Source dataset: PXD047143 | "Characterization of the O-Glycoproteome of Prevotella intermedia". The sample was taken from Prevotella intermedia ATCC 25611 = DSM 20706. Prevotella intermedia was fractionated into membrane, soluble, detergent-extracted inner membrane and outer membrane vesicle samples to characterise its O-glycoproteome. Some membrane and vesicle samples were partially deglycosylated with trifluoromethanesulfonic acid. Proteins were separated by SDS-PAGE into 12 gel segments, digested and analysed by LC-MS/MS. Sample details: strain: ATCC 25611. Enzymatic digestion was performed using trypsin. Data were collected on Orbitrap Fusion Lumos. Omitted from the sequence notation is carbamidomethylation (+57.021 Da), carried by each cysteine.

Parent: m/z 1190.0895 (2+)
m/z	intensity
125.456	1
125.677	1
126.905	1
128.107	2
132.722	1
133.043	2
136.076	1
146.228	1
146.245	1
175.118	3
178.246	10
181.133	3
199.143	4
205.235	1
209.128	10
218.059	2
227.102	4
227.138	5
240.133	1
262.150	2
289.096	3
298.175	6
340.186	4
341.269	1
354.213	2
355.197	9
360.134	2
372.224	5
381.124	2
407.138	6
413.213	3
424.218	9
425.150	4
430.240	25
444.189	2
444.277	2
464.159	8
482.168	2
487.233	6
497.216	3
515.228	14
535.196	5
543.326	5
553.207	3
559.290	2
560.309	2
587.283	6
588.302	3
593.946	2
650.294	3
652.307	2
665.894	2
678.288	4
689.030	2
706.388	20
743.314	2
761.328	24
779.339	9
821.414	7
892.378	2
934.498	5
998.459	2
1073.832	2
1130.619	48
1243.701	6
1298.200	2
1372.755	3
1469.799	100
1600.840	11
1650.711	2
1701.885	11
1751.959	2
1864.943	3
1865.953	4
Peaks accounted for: 175.118 [y1], 262.150 [y2], 430.240 [y4], 543.326 [y5], 706.388 [y6], 821.414 [y7], 934.498 [y8], 1130.619 [y10], 1243.701 [y11], 1372.755 [y12], 1469.799 [y13], 1600.840 [y14], 1701.885 [y15], 1864.943 [y16], 227.138 [b2], 298.175 [b3], 355.197 [b4], 515.228 [b5], 678.288 [b6], 779.339 [b7], 413.213 [y4-NH3], 209.128 [b2-H2O], 497.216 [b5-H2O], 761.328 [b7-H2O], 128.107 [a1], 199.143 [a2], 487.233 [a5], 650.294 [a6], 218.059 [internal GC], 227.102 [internal PE], 289.096 [internal AGC], 340.186 [internal PEI], 360.134 [internal AAGC], 381.124 [internal GCY], 407.138 [internal CYT-H2O], 425.150 [internal CYT], 482.168 [internal GCYT], 588.302 [internal PVIDY], 133.043 [imm C(cam)], 136.076 [imm Y], 1865.953 [y16 isotope]
Peptide matches:
- (ac)-LAAGCYTMPEIPVIDYLPASR [85%]
Modified residues: acetylation on the N-terminus
Monoisotopic mass: 2378.1650 Da
Intensity explained: 81%
Bond coverage: 17 of 20
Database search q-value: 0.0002
Observed mass: 2378.164 Da